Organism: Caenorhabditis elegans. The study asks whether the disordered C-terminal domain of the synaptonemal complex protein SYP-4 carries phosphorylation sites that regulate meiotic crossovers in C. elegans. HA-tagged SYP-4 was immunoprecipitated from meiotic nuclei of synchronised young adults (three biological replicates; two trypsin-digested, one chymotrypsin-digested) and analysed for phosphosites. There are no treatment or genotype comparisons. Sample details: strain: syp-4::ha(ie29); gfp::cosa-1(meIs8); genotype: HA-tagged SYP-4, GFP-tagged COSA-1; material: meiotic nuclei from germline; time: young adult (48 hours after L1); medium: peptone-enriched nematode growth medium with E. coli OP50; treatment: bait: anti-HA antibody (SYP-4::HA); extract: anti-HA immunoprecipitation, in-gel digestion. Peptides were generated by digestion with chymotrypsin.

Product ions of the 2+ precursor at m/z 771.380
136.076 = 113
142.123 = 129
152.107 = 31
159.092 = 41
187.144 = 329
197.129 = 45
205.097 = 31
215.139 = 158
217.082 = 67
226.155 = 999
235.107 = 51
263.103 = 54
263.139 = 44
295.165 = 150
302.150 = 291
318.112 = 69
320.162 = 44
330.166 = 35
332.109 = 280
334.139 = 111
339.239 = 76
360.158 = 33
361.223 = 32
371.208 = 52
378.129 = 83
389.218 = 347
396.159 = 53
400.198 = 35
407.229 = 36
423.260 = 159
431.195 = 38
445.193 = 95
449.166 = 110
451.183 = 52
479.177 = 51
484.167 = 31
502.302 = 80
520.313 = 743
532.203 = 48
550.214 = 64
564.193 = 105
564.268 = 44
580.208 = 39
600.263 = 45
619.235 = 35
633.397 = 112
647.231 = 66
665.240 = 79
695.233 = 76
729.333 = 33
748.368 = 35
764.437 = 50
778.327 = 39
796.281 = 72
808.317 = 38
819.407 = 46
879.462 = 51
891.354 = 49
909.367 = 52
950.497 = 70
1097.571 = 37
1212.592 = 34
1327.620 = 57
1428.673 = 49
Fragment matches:
y2 +YL	295.165
y3 +K	423.260
y4 +P	520.313
y5 +L	633.397
y6 +M	764.437
y7 +D	879.462
y8 +A	950.497
y9 +F	1097.571
y10 +D	1212.592
y11 +D	1327.620
y12 +T	1428.673
b2 +IT	215.139
b3 +D	330.166
b4 +D	445.193
b7 +FAD	778.327
b8 +M	909.367
y4-H2O	502.302
b2-H2O	197.129
b8-H2O	891.354
a2	187.144
int(ADM)	318.112
int(TDD)	332.109
int(DFA)	334.139
int(LPK)	339.239
int(DML)	360.158
int(DDF)	378.129
int(PKY)	389.218
int(ADML)	431.195
int(DDFA)	449.166
int(TDDF)	479.177
imm. Y	136.076
Peptide: ITDDFADMLPKYL
Posterior probability: 0.99
Formula: C71H108N14O22S; Monoisotopic mass: 1540.7483 Da; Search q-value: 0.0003; From protein: Endoplasmin homolog (enpl-1, Q22235); Stretches of unproven order: Y12-L13